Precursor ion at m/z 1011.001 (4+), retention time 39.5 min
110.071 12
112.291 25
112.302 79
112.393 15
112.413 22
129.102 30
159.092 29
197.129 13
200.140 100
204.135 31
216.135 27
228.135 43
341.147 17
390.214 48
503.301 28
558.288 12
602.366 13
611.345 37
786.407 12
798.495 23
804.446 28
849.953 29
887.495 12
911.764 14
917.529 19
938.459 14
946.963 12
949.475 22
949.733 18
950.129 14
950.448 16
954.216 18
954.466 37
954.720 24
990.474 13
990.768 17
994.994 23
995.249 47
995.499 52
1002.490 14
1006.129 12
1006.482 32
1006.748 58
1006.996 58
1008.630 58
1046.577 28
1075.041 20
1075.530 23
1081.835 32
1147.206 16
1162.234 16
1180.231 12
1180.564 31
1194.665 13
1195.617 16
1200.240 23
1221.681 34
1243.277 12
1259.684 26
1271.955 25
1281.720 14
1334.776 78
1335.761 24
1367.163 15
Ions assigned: y2 = 204.135, y3 = 390.214, y4 = 503.301, y5 = 602.366, y7 = 798.495, y9 = 1008.630, y12 = 1281.720, y19²⁺ = 1075.041, y25²⁺ = 1367.163, y25³⁺ = 911.764, y32³⁺ = 1200.240, y34³⁺ = 1271.955, y34⁴⁺ = 954.216, b2 = 228.135, b5 = 558.288, b7 = 786.407, b8 = 949.475, b10 = 1195.617, b17²⁺ = 946.963, b18²⁺ = 995.499, b29³⁺ = 1081.835, b31³⁺ = 1147.206, b32³⁺ = 1180.231, y1-H2O = 129.102, b17-NH3²⁺ = 938.459, a2 = 200.140, precursor-CH4SO⁴⁺ = 994.994, precursor-H2O⁴⁺ = 1006.482, precursor-NH3⁴⁺ = 1006.748, int. PV = 197.129, int. SK = 216.135, Imm-H = 110.071, Imm-W = 159.092, y34⁴⁺ isotope = 954.466, y34⁴⁺ 2nd isotope = 954.720, precursor-CH4SO⁴⁺ isotope = 995.249, precursor-NH3⁴⁺ isotope = 1006.996, b32³⁺ isotope = 1180.564
Sequences that fit:
- NISKDEVYFVLSGDHSTPIEEM[+15.9949]DHSADPLPVVLWGK (confidence 0.90)
Modified residues: oxidation on M22
Cleavages seen: 16 of 35
Protein: 2,3-bisphosphoglycerate-independent phosphoglycerate mutase (apgM, Q6LXB3)
Protein positions: 327-362
Organism: Methanococcus maripaludis
Measured neutral mass: 4039.975 Da
Order not fixed by the main ion series: N1-I2, S3-K4, E6-V7, F9-V10, S12-T17, I19-H24, S25-D27, P28-L29, P30-V31, G35-K36

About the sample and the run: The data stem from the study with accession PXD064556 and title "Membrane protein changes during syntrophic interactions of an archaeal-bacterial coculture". The study's record names Nitratidesulfovibrio vulgaris str. Hildenborough and Methanococcus maripaludis S2. Recorded for this sample: treatment: monoculture; material: whole cells; medium: CCMA medium, anaerobic, 37 °C; time: stationary phase. The protease used was trypsin. Mass spectrometer Orbitrap Exploris 480, fragmentation HCD.